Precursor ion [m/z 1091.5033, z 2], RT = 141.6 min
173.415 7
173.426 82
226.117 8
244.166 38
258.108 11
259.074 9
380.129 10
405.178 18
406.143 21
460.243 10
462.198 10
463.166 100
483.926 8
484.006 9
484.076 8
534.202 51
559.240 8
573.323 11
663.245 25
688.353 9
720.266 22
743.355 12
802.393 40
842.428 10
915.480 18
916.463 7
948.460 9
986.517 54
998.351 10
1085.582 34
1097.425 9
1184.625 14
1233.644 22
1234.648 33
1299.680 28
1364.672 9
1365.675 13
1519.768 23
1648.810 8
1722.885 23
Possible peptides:
- (pyro)-QM(ox)FGAEGYDVVAINDLTDPK (0.99)
Modified residues: cyclisation to pyroglutamate on the N-terminus and oxidation on M2
Formula: C96H144N22O34S
Monoisotopic mass: 2180.9936 Da
Mass error: -0.7 ppm
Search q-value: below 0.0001
Observed mass: 2180.992 Da
Peak assignments: 244.166 = y2, 460.243 = y4, 573.323 = y5, 688.353 = y6, 802.393 = y7, 915.480 = y8, 986.517 = y9, 1085.582 = y10, 1299.680 = y12, 1519.768 = y14, 1648.810 = y15, 259.074 = b2, 406.143 = b3, 463.166 = b4, 534.202 = b5, 663.245 = b6, 720.266 = b7, 998.351 = b9, 1097.425 = b10, 258.108 = internal GAE, 405.178 = internal FGAE

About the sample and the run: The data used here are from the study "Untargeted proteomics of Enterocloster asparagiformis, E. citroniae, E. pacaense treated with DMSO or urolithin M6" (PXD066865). Experimental condition: material: cell lysate; treatment: vehicle (DMSO); time: 4 h. Protein cleavage by trypsin. Data acquired on Orbitrap Fusion.